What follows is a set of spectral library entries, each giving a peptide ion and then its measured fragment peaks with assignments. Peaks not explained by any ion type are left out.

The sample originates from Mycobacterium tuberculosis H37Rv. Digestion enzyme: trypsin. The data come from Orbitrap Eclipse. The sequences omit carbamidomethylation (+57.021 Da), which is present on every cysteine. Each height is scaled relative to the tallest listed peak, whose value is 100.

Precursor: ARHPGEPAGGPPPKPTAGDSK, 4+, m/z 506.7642
129.102/44.0% [y1-H2O+]
130.086/16.8% [y1-NH3+]
147.113/21.0% [y1+]
211.119/15.4% [b2-NH3+]
212.103/12.7% [int. GGP]
226.119/20.5% [int. PAG]
226.155/19.4% [int. PK]
228.145/30.1% [b2+]
234.145/64.9% [y2+]
260.143/37.8% [b5++]
283.141/19.6% [int. PAGG]
284.126/24.2% [int. PGE]
323.209/22.4% [int. PPK]
324.666/54.1% [b6++]
338.169/25.3% [y7++]
365.205/85.5% [b3+]
373.192/35.1% [b7++]
380.194/26.3% [int. PAGGP]
381.177/19.5% [int. PGEP]
420.263/15.1% [int. PPPK]
442.193/16.6% [int. PTAGD]
456.728/25.7% [b10-H2O++]
459.576/17.5% [y15+++]
465.733/94.2% [b10++]
477.237/15.3% [y5+]
499.270/16.1% [y10++]
519.281/17.8% [b5+]
547.804/16.4% [y11++]
576.311/16.5% [y12++]
604.819/36.1% [y13++]
620.332/22.5% [a6+]
640.335/28.3% [y14++]
648.323/100.0% [b6+]
675.334/75.9% [y7+]
688.865/19.2% [y15++]
803.420/13.3% [y8+]
900.481/24.0% [y9+]
930.452/20.3% [b10+]
997.537/41.3% [y10+]
Confidence: confident

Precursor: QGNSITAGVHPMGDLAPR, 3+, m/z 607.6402
110.071/20.3% [Imm-H]
158.092/11.6% [a2+]
169.061/5.3% [b2-NH3+]
175.119/10.4% [y1+]
186.087/16.8% [b2+]
230.113/5.1% [int. TAG]
254.161/6.5% [y2-H2O+]
272.173/5.0% [y2+]
283.104/12.5% [b3-NH3+]
370.137/16.3% [b4-NH3+]
428.722/19.3% [y8++]
456.294/25.9% [y4+]
474.240/7.9% [b10-H2O++]
488.246/12.2% [y9-H2O++]
497.253/22.0% [y9++]
575.297/12.3% [y11++]
601.639/30.3% [precursor-H2O+++]
610.817/18.1% [y12++]
628.341/9.7% [y6+]
661.340/60.9% [y13++]
711.341/7.7% [b8-H2O+]
717.881/15.3% [y14++]
759.387/11.6% [y7+]
810.411/15.6% [b9-H2O+]
818.428/9.2% [y16++]
856.436/100.0% [y8+]
947.485/4.8% [b10-H2O+]
993.493/16.6% [y9+]
Confidence: confident

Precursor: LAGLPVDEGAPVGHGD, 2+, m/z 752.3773
110.071/4.8% [Imm-H]
157.133/12.6% [a2+]
169.133/17.8% [int. PV-CO]
185.129/24.0% [b2+]
195.088/2.9% [int. GH]
197.129/11.6% [int. PV]
242.150/100.0% [b3+]
312.157/13.6% [int. PVD]
327.240/37.5% [a4+]
328.125/10.5% [y3+]
339.203/3.6% [int. AGLP]
355.236/5.9% [b4+]
385.147/12.2% [y4+]
391.210/5.4% [int. PVGH]
441.197/3.6% [int. PVDE]
563.257/6.4% [y6-H2O+]
569.258/8.8% [int. PVDEGA]
575.264/28.8% [y12++]
581.270/60.2% [y6+]
652.308/4.6% [y7+]
709.329/14.5% [y8+]
820.357/5.6% [y9-H2O+]
838.372/10.6% [y9+]
953.398/28.3% [y10+]
1052.465/11.6% [y11+]
1131.514/10.3% [y12-H2O+]
1149.518/83.3% [y12+]
1319.620/3.4% [y14+]
Confidence: confident

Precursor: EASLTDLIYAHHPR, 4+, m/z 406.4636
110.071/51.6% [Imm-H]
136.076/62.9% [Imm-Y]
173.092/8.0% [a2+]
173.129/40.6% [int. SL-CO]
175.119/41.8% [y1+]
183.077/20.4% [b2-H2O+]
199.181/26.6% [int. LI-CO]
201.089/7.2% [b2+]
201.124/34.8% [int. SL]
205.120/7.6% [y3++]
209.103/18.2% [int. AH]
217.083/8.6% [int. TD]
227.176/8.1% [int. LI]
229.118/7.8% [int. DL]
235.118/7.9% [int. HP]
247.130/7.0% [int. HH-CO]
249.160/26.8% [int. IY-CO]
255.146/8.4% [y2-NH3+]
270.109/17.5% [b3-H2O+]
272.172/100.0% [y2+]
273.649/76.5% [y4++]
275.125/11.8% [int. HH]
277.154/9.8% [int. IY]
284.161/16.5% [int. SLT-H2O]
288.120/13.1% [b3+]
302.172/10.3% [int. SLT]
309.168/38.4% [y5++]
330.168/11.0% [int. LTD]
346.162/11.3% [int. AHH]
372.168/24.6% [int. YAH]
383.193/14.9% [b4-H2O+]
390.700/72.9% [y6++]
409.232/93.7% [y3+]
447.244/26.2% [y7++]
484.242/9.7% [b5-H2O+]
495.272/22.1% [y8-NH3++]
503.787/7.5% [y8++]
509.227/11.4% [int. YAHH]
546.291/65.2% [y4+]
617.328/73.5% [y5+]
780.393/76.6% [y6+]
893.483/13.3% [y7+]
Confidence: confident

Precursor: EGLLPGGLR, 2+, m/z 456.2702
169.061/6.4% [b2-H2O+]
175.119/21.7% [y1+]
187.071/10.1% [b2+]
250.153/17.6% [y5++]
282.145/4.1% [b3-H2O+]
300.156/12.1% [b3+]
325.187/2.2% [int. LPGG]
402.247/10.5% [y4+]
482.274/5.8% [y5-NH3+]
499.300/100.0% [y5+]
612.384/13.6% [y6+]
782.489/2.4% [y8+]
Confidence: confident